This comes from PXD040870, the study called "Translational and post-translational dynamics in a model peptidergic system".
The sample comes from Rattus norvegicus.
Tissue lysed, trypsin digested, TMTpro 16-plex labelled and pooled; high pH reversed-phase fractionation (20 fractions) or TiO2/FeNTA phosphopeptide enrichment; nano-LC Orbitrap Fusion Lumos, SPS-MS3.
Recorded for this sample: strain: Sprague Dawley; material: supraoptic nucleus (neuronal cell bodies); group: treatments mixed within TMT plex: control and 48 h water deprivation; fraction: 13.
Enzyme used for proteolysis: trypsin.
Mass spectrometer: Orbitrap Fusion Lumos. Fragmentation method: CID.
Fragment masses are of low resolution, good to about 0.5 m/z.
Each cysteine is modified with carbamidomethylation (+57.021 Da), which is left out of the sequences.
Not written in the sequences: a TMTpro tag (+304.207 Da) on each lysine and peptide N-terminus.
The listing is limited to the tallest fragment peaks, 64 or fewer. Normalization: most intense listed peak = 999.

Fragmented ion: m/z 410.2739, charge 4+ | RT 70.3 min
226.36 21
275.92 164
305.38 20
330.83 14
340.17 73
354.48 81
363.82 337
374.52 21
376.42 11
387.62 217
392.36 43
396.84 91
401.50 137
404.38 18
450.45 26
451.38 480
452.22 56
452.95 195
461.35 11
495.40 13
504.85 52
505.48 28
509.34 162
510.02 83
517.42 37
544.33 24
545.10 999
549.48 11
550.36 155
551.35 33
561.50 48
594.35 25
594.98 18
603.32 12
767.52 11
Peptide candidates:
* VLLHHLAVK | 0.99
Mods: only the fixed ones
Error: +1.7 ppm
Backbone bonds with an ion: 7 of 8
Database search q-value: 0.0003
Neutral mass: 1637.066 Da
Peak assignments:
226.36	y(1)^2
275.92	y(2)^2
363.82	b(7)^3
396.84	b(8)^3
451.38	y(1)
452.22	y(1) M+1
452.95	b(5)^2
504.85	y(6)^2
509.34	b(6)^2
517.42	b(2)
545.10	b(7)^2
550.36	y(2)
551.35	y(2) M+1
561.50	y(7)^2
594.35	b(8)^2
767.52	b(4)